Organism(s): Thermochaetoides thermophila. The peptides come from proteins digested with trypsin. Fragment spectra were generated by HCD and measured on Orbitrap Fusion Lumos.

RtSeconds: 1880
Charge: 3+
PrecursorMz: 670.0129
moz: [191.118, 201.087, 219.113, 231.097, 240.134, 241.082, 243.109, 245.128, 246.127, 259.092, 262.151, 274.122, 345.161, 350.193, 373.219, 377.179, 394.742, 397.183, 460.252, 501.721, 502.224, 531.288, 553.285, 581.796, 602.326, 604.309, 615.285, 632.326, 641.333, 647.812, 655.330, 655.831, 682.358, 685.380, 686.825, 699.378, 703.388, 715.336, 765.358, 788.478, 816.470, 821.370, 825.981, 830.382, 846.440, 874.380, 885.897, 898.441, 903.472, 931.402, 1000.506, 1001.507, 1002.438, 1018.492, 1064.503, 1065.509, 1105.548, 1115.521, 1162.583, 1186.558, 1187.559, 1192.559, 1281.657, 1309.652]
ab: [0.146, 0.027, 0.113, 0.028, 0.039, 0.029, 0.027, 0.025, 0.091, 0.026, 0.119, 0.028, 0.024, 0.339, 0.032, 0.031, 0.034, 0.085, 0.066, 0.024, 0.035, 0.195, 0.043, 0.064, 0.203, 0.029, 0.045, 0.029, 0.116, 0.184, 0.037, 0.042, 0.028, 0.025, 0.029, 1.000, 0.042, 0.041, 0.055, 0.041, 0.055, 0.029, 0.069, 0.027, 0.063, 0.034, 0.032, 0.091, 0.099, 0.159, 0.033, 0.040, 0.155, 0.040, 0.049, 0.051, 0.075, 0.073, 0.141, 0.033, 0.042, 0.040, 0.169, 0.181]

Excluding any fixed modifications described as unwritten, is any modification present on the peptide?
No, none.

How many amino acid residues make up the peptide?
Residues: 19.

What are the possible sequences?
  KRPFSSISSDGFPAASPTR (confidence 99%)

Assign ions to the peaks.
240.134 int. PAA | 245.128 int. PF | 350.193 y7++ | 373.219 y3+ | 460.252 y4+ | 531.288 y5+ | 553.285 b10++ | 581.796 b11++ | 602.326 y6+ | 655.330 b12++ | 655.831 b12++ iso1 | 682.358 y7-NH3+ | 685.380 b6-H2O+ | 699.378 y7+ | 703.388 b6+ | 788.478 a7+ | 816.470 b7+ | 846.440 y8+ | 903.472 y9+ | 1018.492 y10+ | 1162.583 b11+ | 1192.559 y12+ | 1281.657 a12+ | 1309.652 b12+